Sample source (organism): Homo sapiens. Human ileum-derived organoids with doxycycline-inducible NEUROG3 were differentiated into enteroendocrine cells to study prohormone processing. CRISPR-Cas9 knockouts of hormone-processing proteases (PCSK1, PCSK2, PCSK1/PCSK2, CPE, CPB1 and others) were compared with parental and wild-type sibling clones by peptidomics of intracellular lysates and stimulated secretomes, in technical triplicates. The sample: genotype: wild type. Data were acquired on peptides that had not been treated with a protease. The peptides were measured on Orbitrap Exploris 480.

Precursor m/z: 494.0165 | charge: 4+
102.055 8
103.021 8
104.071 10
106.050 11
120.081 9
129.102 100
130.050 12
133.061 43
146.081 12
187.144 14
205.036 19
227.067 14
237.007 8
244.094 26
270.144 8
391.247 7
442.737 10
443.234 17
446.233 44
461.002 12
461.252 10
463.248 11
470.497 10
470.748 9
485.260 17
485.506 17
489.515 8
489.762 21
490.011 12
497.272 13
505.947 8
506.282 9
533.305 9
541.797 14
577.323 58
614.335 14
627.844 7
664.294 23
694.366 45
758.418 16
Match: DQTLKPGKVDVKTDKWD
Posterior probability: 90%
Other possibilities: none in contention
Mods: none
Precursor error: +5.2 ppm
Share of listed intensity explained: 45%
Cleavages seen: 5 of 16
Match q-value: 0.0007
Protein match: Melanoma-derived growth regulatory protein (MIA, Q16674)
Measured neutral mass: 1972.037 Da
Residues the ladder does not order: D1-Q2, T3-L4, P6-D10, V11-K12, T13-D17
Ion assignments: b2-NH3 227.07 | b2 244.09 | y7 2+ 446.23 | y12 3+ 463.25 | precursor-H2O 4+ 489.52 | precursor-NH3 4+ 489.76 | precursor-NH3 4+ isotope 490.01 | PGKVD internal 497.27 | y13 3+ 505.95 | y13 3+ isotope 506.28 | b10 2+ 541.80 | y15 3+ 577.32 | y5 664.29 | y12 2+ 694.37 | y13 2+ 758.42